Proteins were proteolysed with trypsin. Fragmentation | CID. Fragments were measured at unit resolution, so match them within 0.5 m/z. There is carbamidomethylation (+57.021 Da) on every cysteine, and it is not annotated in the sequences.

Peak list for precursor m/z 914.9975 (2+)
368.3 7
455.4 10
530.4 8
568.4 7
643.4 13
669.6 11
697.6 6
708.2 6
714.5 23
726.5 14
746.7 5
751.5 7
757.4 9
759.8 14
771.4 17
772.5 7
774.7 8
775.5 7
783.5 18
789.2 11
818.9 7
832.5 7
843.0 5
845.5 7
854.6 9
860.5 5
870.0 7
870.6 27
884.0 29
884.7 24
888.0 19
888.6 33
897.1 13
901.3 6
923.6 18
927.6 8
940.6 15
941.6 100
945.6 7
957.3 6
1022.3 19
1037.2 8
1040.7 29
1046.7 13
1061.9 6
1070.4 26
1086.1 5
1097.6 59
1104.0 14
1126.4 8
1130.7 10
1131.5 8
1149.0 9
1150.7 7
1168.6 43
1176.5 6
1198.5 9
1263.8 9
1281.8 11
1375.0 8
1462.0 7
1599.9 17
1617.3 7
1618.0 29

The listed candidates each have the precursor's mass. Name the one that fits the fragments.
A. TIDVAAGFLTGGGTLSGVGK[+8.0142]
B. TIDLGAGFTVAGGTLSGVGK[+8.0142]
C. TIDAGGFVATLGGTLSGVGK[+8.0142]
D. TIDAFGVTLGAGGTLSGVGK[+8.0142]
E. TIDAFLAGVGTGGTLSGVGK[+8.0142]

E, TIDAFLAGVGTGGTLSGVGK[+8.0142].

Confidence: 99%
Ions assigned: 941.6 y11, 1097.6 y13, 1168.6 y14, 888.6 b9, 1040.7 y12, 1618.0 b18, 870.6 b9-18, 884.7 y10, 714.5 b7-18, 783.5 y9, 923.6 y11-18, 1599.9 b18-18, 771.4 b8-18, 726.5 y8, 643.4 b6-18, 1046.7 b11, 669.6 y7, 1281.8 y15, 455.4 y5, 1263.8 y15-18, 1375.0 b15, 530.4 b5-18, 927.6 b10-18, 1150.7 y14-18, 1462.0 b16, 568.4 y6, 772.5 b8-18 isotope, 368.3 y4, 945.6 b10, 860.5 a9